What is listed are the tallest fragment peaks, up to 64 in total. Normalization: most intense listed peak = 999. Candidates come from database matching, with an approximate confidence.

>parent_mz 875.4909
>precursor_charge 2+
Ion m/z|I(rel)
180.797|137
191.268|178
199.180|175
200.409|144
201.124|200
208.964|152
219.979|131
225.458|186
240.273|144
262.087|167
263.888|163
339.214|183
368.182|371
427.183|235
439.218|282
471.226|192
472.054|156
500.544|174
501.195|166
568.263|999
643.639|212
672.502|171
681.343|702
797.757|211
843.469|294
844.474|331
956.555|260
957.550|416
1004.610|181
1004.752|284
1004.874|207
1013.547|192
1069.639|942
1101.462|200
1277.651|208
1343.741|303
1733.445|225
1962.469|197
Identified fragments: y7 (843.469); y8 (956.555); y9 (1069.639); b3 (368.182); b4 (439.218); b5 (568.263); b6 (681.343); internal-PEAE (427.183)
Matches:
1. [+27.9949]-IPEAEILLNIQNNIK, 0.40
Precursor neutral mass: 1748.967 Da

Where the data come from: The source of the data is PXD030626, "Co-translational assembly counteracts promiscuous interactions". The material is from Saccharomyces cerevisiae. The sample: material: affinity pull-down eluate. Digestion was done with trypsin. Mass spectrometer: Orbitrap Fusion Lumos. Charge deconvolution was applied to those fragments whose charge was readable.